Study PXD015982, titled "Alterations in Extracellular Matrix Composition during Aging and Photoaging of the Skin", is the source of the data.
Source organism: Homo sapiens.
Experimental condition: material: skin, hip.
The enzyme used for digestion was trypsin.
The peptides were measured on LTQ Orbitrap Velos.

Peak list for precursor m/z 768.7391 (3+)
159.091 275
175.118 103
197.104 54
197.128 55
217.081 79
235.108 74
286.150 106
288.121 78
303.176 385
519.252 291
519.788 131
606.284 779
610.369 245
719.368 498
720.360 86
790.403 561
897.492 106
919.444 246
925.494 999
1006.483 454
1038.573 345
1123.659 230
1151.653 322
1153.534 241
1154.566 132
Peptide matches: {"GRPVSLWELLFSEAISSEQR": "very strong"}
Chemical formula: C103H162N28O32
Error: +1.9 ppm
Intensity explained: 97%
Bonds covered: 12 of 19
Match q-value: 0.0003
Protein's organism: Homo sapiens
Peak annotations: 159.09 = Imm-W, 175.12 = y1, 197.10 = b2-NH3, 197.13 = internal-PV, 217.08 = internal-SE, 235.11 = internal-FS, 286.15 = y2-NH3, 288.12 = internal-SEA, 303.18 = y2, 519.25 = y4, 519.79 = b9^2+, 606.28 = y5, 610.37 = b6, 719.37 = y6, 790.40 = y7, 897.49 = a8, 919.44 = y8, 925.49 = b8, 1006.48 = y9, 1038.57 = b9, 1123.66 = a10, 1151.65 = b10, 1153.53 = y10